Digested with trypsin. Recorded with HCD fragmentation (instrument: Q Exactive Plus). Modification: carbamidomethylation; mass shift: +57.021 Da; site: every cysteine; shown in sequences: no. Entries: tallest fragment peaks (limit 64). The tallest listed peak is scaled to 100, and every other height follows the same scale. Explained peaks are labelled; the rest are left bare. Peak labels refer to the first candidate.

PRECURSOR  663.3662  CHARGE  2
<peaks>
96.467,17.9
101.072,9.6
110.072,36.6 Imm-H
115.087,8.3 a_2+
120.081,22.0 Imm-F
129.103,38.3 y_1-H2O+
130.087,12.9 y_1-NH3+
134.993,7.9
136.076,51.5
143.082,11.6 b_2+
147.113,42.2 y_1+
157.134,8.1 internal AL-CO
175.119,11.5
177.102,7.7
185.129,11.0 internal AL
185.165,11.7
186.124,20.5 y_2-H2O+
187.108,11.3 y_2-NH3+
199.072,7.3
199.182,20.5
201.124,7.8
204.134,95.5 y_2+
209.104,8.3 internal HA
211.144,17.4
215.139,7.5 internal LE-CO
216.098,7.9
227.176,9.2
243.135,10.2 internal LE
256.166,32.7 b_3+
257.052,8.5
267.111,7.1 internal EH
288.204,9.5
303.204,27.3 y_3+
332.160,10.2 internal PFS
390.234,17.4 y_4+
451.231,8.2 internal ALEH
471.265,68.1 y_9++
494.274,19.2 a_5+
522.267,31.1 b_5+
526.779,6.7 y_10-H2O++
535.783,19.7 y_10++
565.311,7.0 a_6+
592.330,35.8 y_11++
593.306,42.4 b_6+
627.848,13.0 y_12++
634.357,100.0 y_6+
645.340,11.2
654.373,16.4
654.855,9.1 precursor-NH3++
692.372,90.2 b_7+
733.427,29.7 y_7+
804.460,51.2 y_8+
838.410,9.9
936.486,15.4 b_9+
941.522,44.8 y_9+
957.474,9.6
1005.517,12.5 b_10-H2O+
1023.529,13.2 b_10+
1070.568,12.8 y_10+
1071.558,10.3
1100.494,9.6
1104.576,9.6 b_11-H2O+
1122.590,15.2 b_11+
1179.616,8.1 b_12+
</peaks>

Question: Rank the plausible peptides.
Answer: AALEHAVPFSVGK
Posterior probability: 0.99

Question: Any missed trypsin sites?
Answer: No missed sites.

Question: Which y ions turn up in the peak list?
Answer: y1, y2, y3, y4, y6, y7, y8, y9, y10, y11 and y12.

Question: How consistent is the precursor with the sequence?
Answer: Theoretical m/z 663.3642; mass error +2.9 ppm.